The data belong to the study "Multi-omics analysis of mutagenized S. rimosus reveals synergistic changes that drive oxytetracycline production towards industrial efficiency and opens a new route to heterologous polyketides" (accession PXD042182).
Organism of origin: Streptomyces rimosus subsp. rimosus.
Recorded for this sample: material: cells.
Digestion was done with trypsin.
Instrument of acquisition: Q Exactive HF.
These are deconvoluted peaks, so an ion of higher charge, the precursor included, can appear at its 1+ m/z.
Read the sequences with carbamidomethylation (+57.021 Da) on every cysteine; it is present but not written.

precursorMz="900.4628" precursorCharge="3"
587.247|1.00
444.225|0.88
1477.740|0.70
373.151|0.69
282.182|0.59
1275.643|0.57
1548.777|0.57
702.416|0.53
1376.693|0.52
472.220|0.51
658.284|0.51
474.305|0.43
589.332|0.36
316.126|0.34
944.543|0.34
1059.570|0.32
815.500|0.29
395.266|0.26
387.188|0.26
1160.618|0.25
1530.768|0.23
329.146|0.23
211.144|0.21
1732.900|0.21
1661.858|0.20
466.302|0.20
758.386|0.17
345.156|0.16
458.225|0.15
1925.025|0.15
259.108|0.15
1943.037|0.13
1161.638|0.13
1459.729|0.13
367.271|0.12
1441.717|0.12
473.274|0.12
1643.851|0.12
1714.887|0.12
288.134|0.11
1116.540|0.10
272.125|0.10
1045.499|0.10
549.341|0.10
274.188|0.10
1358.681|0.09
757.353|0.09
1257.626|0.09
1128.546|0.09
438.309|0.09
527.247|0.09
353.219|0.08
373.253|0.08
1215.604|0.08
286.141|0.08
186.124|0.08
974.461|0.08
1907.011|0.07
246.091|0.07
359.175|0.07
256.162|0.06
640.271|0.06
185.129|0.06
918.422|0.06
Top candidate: [Gln->pyro-Glu]-QFGGVDAVPIALATTDTDEIIDTVVR
Est. probability: 99%
Chemical formula: C119H191N29O42
Organism: Streptomyces rimosus
Precursor neutral mass: 2698.367 Da
Annotation:
185.129 → int IA
211.144 → int PI
259.108 → b2
272.125 → int GVD
274.188 → y2
282.182 → int PIA
286.141 → int VDA
288.134 → a3
316.126 → b3
329.146 → int GGVD
345.156 → a4
373.151 → b4
373.253 → y3
395.266 → int PIAL
444.225 → a5
466.302 → int PIALA
472.220 → b5
474.305 → y4
587.247 → b6
589.332 → y5
640.271 → b7-H2O
658.284 → b7
702.416 → y6
757.353 → b8
815.500 → y7
944.543 → y8
1059.570 → y9
1160.618 → y10
1257.626 → y11-H2O
1275.643 → y11
1358.681 → y12-H2O
1376.693 → y12
1459.729 → y13-H2O
1477.740 → y13
1530.768 → y14-H2O
1548.777 → y14
1643.851 → y15-H2O
1661.858 → y15
1714.887 → y16-H2O
1732.900 → y16
1925.025 → y18-H2O
1943.037 → y18